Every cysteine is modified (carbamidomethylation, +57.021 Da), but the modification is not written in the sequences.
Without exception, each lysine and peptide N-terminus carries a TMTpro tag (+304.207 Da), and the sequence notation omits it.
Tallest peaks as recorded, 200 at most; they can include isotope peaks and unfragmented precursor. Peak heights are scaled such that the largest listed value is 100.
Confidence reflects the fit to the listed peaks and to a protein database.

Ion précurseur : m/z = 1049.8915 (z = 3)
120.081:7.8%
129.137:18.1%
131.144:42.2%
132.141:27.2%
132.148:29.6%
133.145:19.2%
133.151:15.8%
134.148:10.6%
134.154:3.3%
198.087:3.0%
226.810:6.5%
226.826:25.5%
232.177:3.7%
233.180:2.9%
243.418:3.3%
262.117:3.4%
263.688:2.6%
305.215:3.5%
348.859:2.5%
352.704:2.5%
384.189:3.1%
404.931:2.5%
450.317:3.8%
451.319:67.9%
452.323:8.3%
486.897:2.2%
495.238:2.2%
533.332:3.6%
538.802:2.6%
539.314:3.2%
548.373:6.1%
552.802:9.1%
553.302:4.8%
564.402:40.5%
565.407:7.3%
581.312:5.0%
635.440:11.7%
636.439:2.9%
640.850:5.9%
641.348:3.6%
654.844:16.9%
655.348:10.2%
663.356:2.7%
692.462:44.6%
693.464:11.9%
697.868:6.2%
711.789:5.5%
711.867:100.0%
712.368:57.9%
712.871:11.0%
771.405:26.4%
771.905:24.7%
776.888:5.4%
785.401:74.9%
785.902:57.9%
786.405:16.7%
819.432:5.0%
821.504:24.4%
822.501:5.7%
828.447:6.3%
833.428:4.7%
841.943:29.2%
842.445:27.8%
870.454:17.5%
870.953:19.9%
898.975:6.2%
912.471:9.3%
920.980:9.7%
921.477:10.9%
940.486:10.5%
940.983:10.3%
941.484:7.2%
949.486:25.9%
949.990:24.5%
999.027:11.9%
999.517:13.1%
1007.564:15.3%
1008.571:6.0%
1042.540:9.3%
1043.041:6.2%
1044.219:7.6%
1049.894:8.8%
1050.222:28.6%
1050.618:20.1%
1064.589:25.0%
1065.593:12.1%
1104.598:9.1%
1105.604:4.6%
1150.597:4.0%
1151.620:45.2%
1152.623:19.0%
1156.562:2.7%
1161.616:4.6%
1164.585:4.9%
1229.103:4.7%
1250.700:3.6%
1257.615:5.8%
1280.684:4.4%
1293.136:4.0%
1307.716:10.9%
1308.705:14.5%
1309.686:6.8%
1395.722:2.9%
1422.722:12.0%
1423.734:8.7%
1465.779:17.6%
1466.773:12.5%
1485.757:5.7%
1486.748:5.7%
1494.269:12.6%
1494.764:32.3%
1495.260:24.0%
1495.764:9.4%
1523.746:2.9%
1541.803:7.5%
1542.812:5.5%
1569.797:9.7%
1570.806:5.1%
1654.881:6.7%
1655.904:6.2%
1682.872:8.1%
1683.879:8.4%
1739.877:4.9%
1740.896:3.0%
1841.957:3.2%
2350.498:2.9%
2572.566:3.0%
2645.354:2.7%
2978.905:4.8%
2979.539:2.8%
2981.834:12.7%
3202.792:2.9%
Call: NRELSAEGFNFIGTGVSGGEEGALK (confidence 99%)
PTMs: only the fixed ones
Calculated monoisotopic mass: 3146.6493 Da
Backbone bonds with an ion: 18 of 24
Residues the ladder does not order: N1-E3, L4-E7, G19-E20
Peaks accounted for:
451.319  y1
564.402  y2
635.440  y3
692.462  y4
821.504  y5
1007.564  y7
1064.589  y8
1151.620  y9
1250.700  y10
1307.716  y11
1465.779  y13
352.704  b3^2
1104.598  b7
552.802  b7^2
1161.616  b8
581.312  b8^2
654.844  b9^2
1422.722  b10
711.867  b10^2
1569.797  b11
785.401  b11^2
1682.872  b12
841.943  b12^2
870.454  b13^2
920.980  b14^2
949.486  b15^2
999.027  b16^2
1042.540  b17^2
776.888  b11-NH3^2
833.428  b12-NH3^2
912.471  b14-NH3^2
940.486  b15-H2O^2
1541.803  a11
1654.881  a12
1044.219  precursor-NH3^3
1049.894  precursor^3
262.117  internal-FN
120.081  immonium F
305.215  whole tag
129.137  reporter ion
131.144  reporter ion
132.141  reporter ion
132.148  reporter ion
133.145  reporter ion
133.151  reporter ion
134.148  reporter ion
134.154  reporter ion
452.323  y1 iso1
553.302  b7^2 iso1
565.407  y2 iso1
636.439  y3 iso1
655.348  b9^2 iso1
693.464  y4 iso1
712.368  b10^2 iso1
712.871  b10^2 iso2
785.902  b11^2 iso1
786.405  b11^2 iso2
822.501  y5 iso1
842.445  b12^2 iso1
870.953  b13^2 iso1
921.477  b14^2 iso1
940.983  b15-H2O^2 iso1
941.484  b15-H2O^2 iso2
949.990  b15^2 iso1
1008.571  y7 iso1
1043.041  b17^2 iso1
1050.222  precursor^3 iso1
1065.593  y8 iso1
1105.604  b7 iso1
1152.623  y9 iso1
1423.734  b10 iso1
1466.773  y13 iso1
1542.812  a11 iso1
1570.806  b11 iso1
1683.879  b12 iso1

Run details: Proteins were proteolysed with trypsin. The measurements were made on Orbitrap Fusion Lumos.